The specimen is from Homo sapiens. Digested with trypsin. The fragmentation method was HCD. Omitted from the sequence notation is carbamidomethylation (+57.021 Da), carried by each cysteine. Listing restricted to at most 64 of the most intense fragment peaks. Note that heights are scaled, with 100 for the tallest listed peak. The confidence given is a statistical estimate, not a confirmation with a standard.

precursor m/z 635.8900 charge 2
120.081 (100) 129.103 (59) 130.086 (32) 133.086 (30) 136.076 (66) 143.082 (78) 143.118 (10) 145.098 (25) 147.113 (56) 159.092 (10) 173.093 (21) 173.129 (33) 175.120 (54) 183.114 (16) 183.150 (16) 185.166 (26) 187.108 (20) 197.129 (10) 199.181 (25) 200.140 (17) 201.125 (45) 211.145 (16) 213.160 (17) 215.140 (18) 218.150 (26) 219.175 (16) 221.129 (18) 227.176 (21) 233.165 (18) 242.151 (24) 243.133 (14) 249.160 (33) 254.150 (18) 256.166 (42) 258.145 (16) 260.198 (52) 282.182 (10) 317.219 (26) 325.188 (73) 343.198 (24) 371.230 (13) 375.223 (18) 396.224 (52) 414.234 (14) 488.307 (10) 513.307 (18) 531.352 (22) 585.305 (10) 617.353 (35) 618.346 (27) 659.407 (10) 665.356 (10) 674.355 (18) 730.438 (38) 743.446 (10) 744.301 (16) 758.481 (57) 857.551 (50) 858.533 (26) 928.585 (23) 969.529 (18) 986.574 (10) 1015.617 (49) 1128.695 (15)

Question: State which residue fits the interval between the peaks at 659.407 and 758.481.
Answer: For a gap of 99.074, the match is valine (V), with residue mass 99.068.

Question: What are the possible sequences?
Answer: {"[Carbamyl]-VLSAVVQTLVAK": "almost certain"}

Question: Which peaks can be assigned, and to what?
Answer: 129.103 y1-H2O | 130.086 y1-NH3 | 143.082 b1 | 147.113 y1 | 185.166 internal-LV-CO | 197.129 internal-TL-H2O | 200.140 y2-H2O | 201.125 y2-NH3 | 213.160 internal-LV | 215.140 internal-TL | 218.150 y2 | 256.166 b2 | 258.145 internal-SAV | 317.219 y3 | 325.188 b3-H2O | 343.198 b3 | 371.230 y7-NH3++ | 396.224 b4-H2O | 414.234 b4 | 513.307 b5 | 531.352 y5 | 659.407 y6 | 758.481 y7 | 857.551 y8 | 928.585 y9 | 1015.617 y10 | 1128.695 y11